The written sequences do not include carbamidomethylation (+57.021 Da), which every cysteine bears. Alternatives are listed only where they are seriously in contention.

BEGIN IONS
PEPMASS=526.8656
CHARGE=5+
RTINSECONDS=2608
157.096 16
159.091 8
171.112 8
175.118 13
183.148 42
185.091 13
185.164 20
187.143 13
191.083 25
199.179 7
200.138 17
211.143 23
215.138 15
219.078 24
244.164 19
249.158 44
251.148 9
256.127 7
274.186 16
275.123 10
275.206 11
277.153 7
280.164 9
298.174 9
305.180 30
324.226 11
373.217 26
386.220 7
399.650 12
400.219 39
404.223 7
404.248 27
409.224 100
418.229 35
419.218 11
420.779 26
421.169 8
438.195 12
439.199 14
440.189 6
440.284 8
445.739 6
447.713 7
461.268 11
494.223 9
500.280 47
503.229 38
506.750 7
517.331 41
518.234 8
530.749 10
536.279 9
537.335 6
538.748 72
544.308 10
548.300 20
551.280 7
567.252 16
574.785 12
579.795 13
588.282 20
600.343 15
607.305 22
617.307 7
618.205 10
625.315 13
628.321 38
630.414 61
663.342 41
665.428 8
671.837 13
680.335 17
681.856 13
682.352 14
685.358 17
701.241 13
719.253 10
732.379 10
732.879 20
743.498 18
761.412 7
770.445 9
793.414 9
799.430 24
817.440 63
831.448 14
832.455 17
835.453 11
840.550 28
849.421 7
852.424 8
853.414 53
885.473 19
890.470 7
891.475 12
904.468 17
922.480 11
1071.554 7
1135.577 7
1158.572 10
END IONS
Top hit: HIVM(ox)HNEQAVISPSWSIHSGVGTK
Match confidence: 0.50
Runners-up: HLVM(ox)HNEQAVISPSWSIHSGVGTK (confidence 0.50)
Precursor neutral mass: 2629.292 Da
Peaks accounted for, taking the likeliest candidate:
mz,ion
538.748,b9++
503.229,b8++
628.321,y12++
305.180,y3
404.248,y4
588.282,b10++
548.300,y6
885.473,y9
685.358,y7
439.199,b7++
579.795,y11++
671.837,y13++
419.218,y12+++
461.268,y5
1158.572,y11
494.223,b8-H2O++
280.164,ISP-H2O internal
536.279,y10++
251.148,b2
298.174,ISP internal
159.091,immonium W
1071.554,y10

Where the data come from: Digestion of the proteins employed trypsin. Which instrument and fragmentation? Orbitrap Fusion Lumos and HCD.